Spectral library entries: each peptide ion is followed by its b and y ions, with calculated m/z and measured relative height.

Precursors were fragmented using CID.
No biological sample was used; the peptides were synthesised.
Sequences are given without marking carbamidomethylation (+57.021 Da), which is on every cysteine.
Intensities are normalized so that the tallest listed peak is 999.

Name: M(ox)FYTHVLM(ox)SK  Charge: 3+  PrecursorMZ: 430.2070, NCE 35
mz:908.433, height:6, assignment:b7
mz:831.439, height:3, assignment:y7
mz:795.349, height:1, assignment:b6
mz:730.392, height:20, assignment:y6
mz:696.281, height:35, assignment:b5
mz:593.333, height:122, assignment:y5
mz:571.289, height:463, assignment:y9²⁺
mz:559.222, height:31, assignment:b4
mz:528.238, height:361, assignment:b8²⁺
mz:497.755, height:999, assignment:y8²⁺
mz:494.264, height:165, assignment:y4
mz:458.174, height:41, assignment:b3
mz:416.223, height:638, assignment:y7²⁺
mz:398.178, height:126, assignment:b6²⁺
mz:381.180, height:104, assignment:y3
mz:365.699, height:193, assignment:y6²⁺
mz:348.644, height:129, assignment:b5²⁺
mz:297.170, height:40, assignment:y5²⁺
mz:295.111, height:131, assignment:b2
mz:247.636, height:14, assignment:y4²⁺
mz:234.145, height:34, assignment:y2
mz:191.094, height:7, assignment:y3²⁺
mz:147.113, height:28, assignment:y1

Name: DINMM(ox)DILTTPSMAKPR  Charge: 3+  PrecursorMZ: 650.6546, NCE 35
mz:1348.612, height:1, assignment:b12
mz:1329.719, height:1, assignment:y12
mz:1214.693, height:3, assignment:y11
mz:1164.527, height:2, assignment:b10
mz:1101.609, height:1, assignment:y10
mz:1063.480, height:5, assignment:b9
mz:988.524, height:3, assignment:y9
mz:962.432, height:10, assignment:b8
mz:917.965, height:2, assignment:y16²⁺
mz:888.422, height:3, assignment:b16²⁺
mz:887.477, height:5, assignment:y8
mz:861.423, height:999, assignment:y15²⁺
mz:849.348, height:13, assignment:b7
mz:839.896, height:2, assignment:b15²⁺
mz:804.401, height:237, assignment:y14²⁺
mz:786.429, height:14, assignment:y7
mz:738.881, height:224, assignment:y13²⁺
mz:736.264, height:6, assignment:b6
mz:689.376, height:6, assignment:y6
mz:665.363, height:84, assignment:y12²⁺
mz:621.237, height:23, assignment:b5
mz:607.850, height:36, assignment:y11²⁺
mz:602.344, height:6, assignment:y5
mz:551.308, height:96, assignment:y10²⁺
mz:494.766, height:47, assignment:y9²⁺
mz:474.202, height:21, assignment:b4
mz:471.304, height:5, assignment:y4
mz:444.242, height:32, assignment:y8²⁺
mz:400.267, height:3, assignment:y3
mz:393.718, height:24, assignment:y7²⁺
mz:345.192, height:2, assignment:y6²⁺
mz:343.161, height:34, assignment:b3
mz:301.676, height:2, assignment:y5²⁺
mz:272.172, height:3, assignment:y2
mz:229.118, height:41, assignment:b2

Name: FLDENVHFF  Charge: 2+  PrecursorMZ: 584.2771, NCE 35
mz:1020.479, height:38, assignment:y8
mz:1002.468, height:27, assignment:b8
mz:907.394, height:999, assignment:y7
mz:855.400, height:79, assignment:b7
mz:792.367, height:108, assignment:y6
mz:718.341, height:75, assignment:b6
mz:663.325, height:105, assignment:y5
mz:619.272, height:27, assignment:b5
mz:549.282, height:48, assignment:y4
mz:510.743, height:23, assignment:y8²⁺
mz:505.229, height:40, assignment:b4
mz:501.738, height:90, assignment:b8²⁺
mz:454.201, height:10, assignment:y7²⁺
mz:450.214, height:223, assignment:y3
mz:428.203, height:22, assignment:b7²⁺
mz:376.187, height:80, assignment:b3
mz:332.166, height:1, assignment:y5²⁺
mz:313.155, height:57, assignment:y2
mz:275.145, height:1, assignment:y4²⁺
mz:261.160, height:207, assignment:b2
mz:166.086, height:6, assignment:y1

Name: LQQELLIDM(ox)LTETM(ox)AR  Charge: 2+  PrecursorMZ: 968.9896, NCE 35
mz:1762.860, height:63, assignment:b15
mz:1695.829, height:46, assignment:y14
mz:1691.823, height:46, assignment:b14
mz:1567.771, height:47, assignment:y13
mz:1544.788, height:64, assignment:b13
mz:1443.740, height:387, assignment:b12
mz:1438.728, height:133, assignment:y12
mz:1325.644, height:372, assignment:y11
mz:1314.697, height:244, assignment:b11
mz:1213.650, height:313, assignment:b10
mz:1212.560, height:593, assignment:y10
mz:1100.566, height:272, assignment:b9
mz:1099.476, height:999, assignment:y9
mz:984.449, height:171, assignment:y8
mz:953.530, height:122, assignment:b8
mz:912.448, height:31, assignment:y15²⁺
mz:848.418, height:152, assignment:y14²⁺
mz:838.503, height:400, assignment:b7
mz:837.413, height:143, assignment:y7
mz:784.389, height:7, assignment:y13²⁺
mz:725.419, height:307, assignment:b6
mz:724.329, height:352, assignment:y6
mz:719.868, height:3, assignment:y12²⁺
mz:663.326, height:14, assignment:y11²⁺
mz:623.282, height:277, assignment:y5
mz:612.335, height:119, assignment:b5
mz:499.251, height:58, assignment:b4
mz:494.239, height:411, assignment:y4
mz:393.191, height:55, assignment:y3
mz:370.208, height:24, assignment:b3

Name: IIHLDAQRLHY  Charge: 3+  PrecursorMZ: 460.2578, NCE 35
mz:1060.626, height:6, assignment:b9
mz:1015.532, height:5, assignment:y8
mz:947.542, height:2, assignment:b8
mz:902.448, height:30, assignment:y7
mz:791.441, height:1, assignment:b7
mz:787.421, height:12, assignment:y6
mz:716.384, height:3, assignment:y5
mz:663.382, height:2, assignment:b6
mz:633.341, height:71, assignment:y10²⁺
mz:599.346, height:155, assignment:b10²⁺
mz:592.345, height:74, assignment:b5
mz:588.325, height:6, assignment:y4
mz:576.799, height:999, assignment:y9²⁺
mz:530.817, height:22, assignment:b9²⁺
mz:508.270, height:210, assignment:y8²⁺
mz:477.318, height:10, assignment:b4
mz:474.275, height:9, assignment:b8²⁺
mz:451.728, height:45, assignment:y7²⁺
mz:432.224, height:8, assignment:y3
mz:396.224, height:2, assignment:b7²⁺
mz:394.214, height:209, assignment:y6²⁺
mz:364.234, height:74, assignment:b3
mz:358.696, height:1, assignment:y5²⁺
mz:332.195, height:1, assignment:b6²⁺
mz:319.140, height:11, assignment:y2
mz:294.666, height:1, assignment:y4²⁺
mz:239.163, height:2, assignment:b4²⁺
mz:227.175, height:59, assignment:b2
mz:182.081, height:44, assignment:y1

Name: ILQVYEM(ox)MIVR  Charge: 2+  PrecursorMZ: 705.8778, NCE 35
mz:1297.664, height:36, assignment:y10
mz:1236.637, height:148, assignment:b10
mz:1184.580, height:155, assignment:y9
mz:1137.568, height:135, assignment:b9
mz:1056.522, height:264, assignment:y8
mz:1024.484, height:114, assignment:b8
mz:957.453, height:466, assignment:y7
mz:893.444, height:35, assignment:b7
mz:794.390, height:249, assignment:y6
mz:746.408, height:140, assignment:b6
mz:665.347, height:420, assignment:y5
mz:649.336, height:999, assignment:y10²⁺
mz:617.366, height:270, assignment:b5
mz:528.764, height:32, assignment:y8²⁺
mz:518.312, height:81, assignment:y4
mz:479.230, height:187, assignment:y7²⁺
mz:454.302, height:200, assignment:b4
mz:397.699, height:98, assignment:y6²⁺
mz:387.271, height:125, assignment:y3
mz:355.234, height:265, assignment:b3
mz:333.177, height:72, assignment:y5²⁺
mz:274.187, height:132, assignment:y2
mz:227.175, height:96, assignment:b2

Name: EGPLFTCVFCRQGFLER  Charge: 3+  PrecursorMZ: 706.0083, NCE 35
mz:1212.594, height:1, assignment:y9
mz:1211.522, height:1, assignment:b10
mz:1051.492, height:1, assignment:b9
mz:993.987, height:1, assignment:y16²⁺
mz:971.453, height:5, assignment:b16²⁺
mz:965.477, height:16, assignment:y15²⁺
mz:916.950, height:23, assignment:y14²⁺
mz:906.932, height:2, assignment:b15²⁺
mz:905.495, height:3, assignment:y7
mz:904.423, height:3, assignment:b8
mz:860.408, height:396, assignment:y13²⁺
mz:850.390, height:4, assignment:b14²⁺
mz:805.355, height:1, assignment:b7
mz:786.874, height:999, assignment:y12²⁺
mz:776.855, height:2, assignment:b13²⁺
mz:749.394, height:13, assignment:y6
mz:748.345, height:5, assignment:b12²⁺
mz:736.350, height:122, assignment:y11²⁺
mz:684.315, height:18, assignment:b11²⁺
mz:656.335, height:35, assignment:y10²⁺
mz:621.336, height:36, assignment:y5
mz:606.801, height:114, assignment:y9²⁺
mz:564.314, height:17, assignment:y4
mz:544.277, height:20, assignment:b5
mz:533.267, height:45, assignment:y8²⁺
mz:453.251, height:53, assignment:y7²⁺
mz:417.246, height:14, assignment:y3
mz:397.208, height:6, assignment:b4
mz:375.201, height:2, assignment:y6²⁺
mz:304.162, height:6, assignment:y2
mz:284.124, height:3, assignment:b3
mz:282.661, height:2, assignment:y4²⁺

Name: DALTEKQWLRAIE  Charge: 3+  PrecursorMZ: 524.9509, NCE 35
mz:1312.701, height:1, assignment:b11
mz:972.479, height:13, assignment:b8
mz:915.505, height:8, assignment:y7
mz:787.446, height:85, assignment:y6
mz:786.399, height:35, assignment:b7
mz:729.409, height:3, assignment:y12²⁺
mz:713.396, height:682, assignment:b12²⁺
mz:693.891, height:807, assignment:y11²⁺
mz:658.341, height:19, assignment:b6
mz:656.854, height:59, assignment:b11²⁺
mz:637.349, height:999, assignment:y10²⁺
mz:621.336, height:31, assignment:b10²⁺
mz:601.367, height:95, assignment:y5
mz:586.825, height:193, assignment:y9²⁺
mz:543.285, height:35, assignment:b9²⁺
mz:530.246, height:8, assignment:b5
mz:488.283, height:89, assignment:y4
mz:486.743, height:112, assignment:b8²⁺
mz:458.256, height:18, assignment:y7²⁺
mz:401.203, height:52, assignment:b4
mz:394.227, height:62, assignment:y6²⁺
mz:393.703, height:32, assignment:b7²⁺
mz:332.182, height:5, assignment:y3
mz:301.187, height:17, assignment:y5²⁺
mz:300.155, height:90, assignment:b3
mz:261.145, height:9, assignment:y2
mz:187.071, height:96, assignment:b2
mz:148.060, height:5, assignment:y1

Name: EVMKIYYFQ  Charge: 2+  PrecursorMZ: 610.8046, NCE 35
mz:1091.559, height:11, assignment:y8
mz:1074.533, height:188, assignment:b8
mz:992.491, height:105, assignment:y7
mz:927.464, height:158, assignment:b7
mz:861.451, height:108, assignment:y6
mz:764.401, height:203, assignment:b6
mz:733.356, height:105, assignment:y5
mz:620.271, height:229, assignment:y4
mz:601.338, height:999, assignment:b5
mz:546.283, height:73, assignment:y8²⁺
mz:537.770, height:128, assignment:b8²⁺
mz:496.749, height:51, assignment:y7²⁺
mz:488.254, height:94, assignment:b4
mz:464.236, height:34, assignment:b7²⁺
mz:457.208, height:467, assignment:y3
mz:431.229, height:63, assignment:y6²⁺
mz:360.159, height:30, assignment:b3
mz:301.173, height:11, assignment:b5²⁺
mz:294.145, height:300, assignment:y2
mz:229.118, height:37, assignment:b2

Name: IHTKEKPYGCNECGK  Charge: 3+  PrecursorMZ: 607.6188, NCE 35
mz:1341.556, height:6, assignment:y11
mz:1214.599, height:2, assignment:b10
mz:1212.514, height:5, assignment:y10
mz:1084.419, height:66, assignment:y9
mz:1054.568, height:4, assignment:b9
mz:997.547, height:8, assignment:b8
mz:987.366, height:21, assignment:y8
mz:837.872, height:64, assignment:b14²⁺
mz:834.483, height:3, assignment:b7
mz:824.303, height:88, assignment:y7
mz:809.361, height:20, assignment:b13²⁺
mz:785.853, height:999, assignment:y13²⁺
mz:737.430, height:36, assignment:b6
mz:735.329, height:246, assignment:y12²⁺
mz:729.346, height:17, assignment:b12²⁺
mz:671.282, height:39, assignment:y11²⁺
mz:664.824, height:4, assignment:b11²⁺
mz:607.803, height:5, assignment:b10²⁺
mz:542.713, height:133, assignment:y9²⁺
mz:527.788, height:19, assignment:b9²⁺
mz:499.277, height:14, assignment:b8²⁺
mz:493.208, height:7, assignment:y4
mz:417.745, height:1, assignment:b7²⁺
mz:369.219, height:11, assignment:b6²⁺
mz:364.165, height:46, assignment:y3
mz:352.198, height:43, assignment:b3
mz:304.129, height:6, assignment:y5²⁺
mz:251.150, height:267, assignment:b2
mz:240.650, height:19, assignment:b4²⁺
mz:204.134, height:10, assignment:y2